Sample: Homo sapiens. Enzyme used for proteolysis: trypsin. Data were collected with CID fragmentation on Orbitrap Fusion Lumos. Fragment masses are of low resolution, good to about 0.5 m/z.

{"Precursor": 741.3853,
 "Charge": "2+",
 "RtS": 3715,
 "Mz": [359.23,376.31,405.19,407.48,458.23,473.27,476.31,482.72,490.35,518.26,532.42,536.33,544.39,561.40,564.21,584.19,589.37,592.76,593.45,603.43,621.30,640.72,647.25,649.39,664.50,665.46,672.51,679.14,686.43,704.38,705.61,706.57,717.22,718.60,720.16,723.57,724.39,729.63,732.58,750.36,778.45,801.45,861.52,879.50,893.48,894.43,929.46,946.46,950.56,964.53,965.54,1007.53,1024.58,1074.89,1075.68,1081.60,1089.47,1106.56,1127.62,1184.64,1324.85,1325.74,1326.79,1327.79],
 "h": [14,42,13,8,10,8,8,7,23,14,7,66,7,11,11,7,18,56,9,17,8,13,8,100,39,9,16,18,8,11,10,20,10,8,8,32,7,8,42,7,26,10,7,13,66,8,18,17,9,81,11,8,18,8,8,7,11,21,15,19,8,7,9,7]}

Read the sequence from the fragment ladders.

Charge 2+ and m/z 741.3853 put the neutral mass of the precursor at 1480.756 Da.

The y ions, taken from the C-terminus, build up from water plus a proton (19.018):
y1 376.31: +357.29 = K(+229.16)
y2 536.33: +160.02 = C(+57.02)
y3 664.50: +128.17 = Q
y4 778.45: +113.95 = N
y5 893.48: +115.03 = D
y6 964.53: +71.05 = A
y7 1127.62: +163.09 = Y
y8 1184.64: +57.02 = G
The whole peptide (MH+) lies 297.12 above the last y ion, matching possibly C(+57.02) + H

Here is the b series, read from the N-terminus and starting from a proton (1.007):
b 589.37: +588.36 = residues left unassigned
b 704.38: +115.01 = D
b 946.46: +242.08 = possibly E + L/I, or N + Q
b 1106.56: +160.10 = C(+57.02)
What is left from the last b ion to MH+ less water: 357.19 = K(+229.16)

Combined: (297.12 Da)GYADNQC(+57.02)K(+229.16). These steps give only the mass of each gap.

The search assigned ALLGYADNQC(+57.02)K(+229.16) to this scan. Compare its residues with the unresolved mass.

ALL accounts for the 297.12 gap (calc. 297.205).
The peptide's calculated mass is 1480.755 Da.

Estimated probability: 99%
Labelled peaks:
359.23 y1-NH3+
376.31 y1+
482.72 y6++
490.35 a5+
518.26 b5+ or y2-H2O+
536.33 y2+
561.40 a6+
589.37 b6+
592.76 y8++
649.39 y9++
664.50 y3+
665.46 y3+ isotope
686.43 b7-H2O+
704.38 b7+
732.58 precursor-H2O++
778.45 y4+
801.45 b8-NH3+
893.48 y5+
894.43 y5+ isotope
929.46 b9-NH3+
946.46 b9+
964.53 y6+
965.54 y6+ isotope
1089.47 b10-NH3+
1106.56 b10+
1127.62 y7+
1184.64 y8+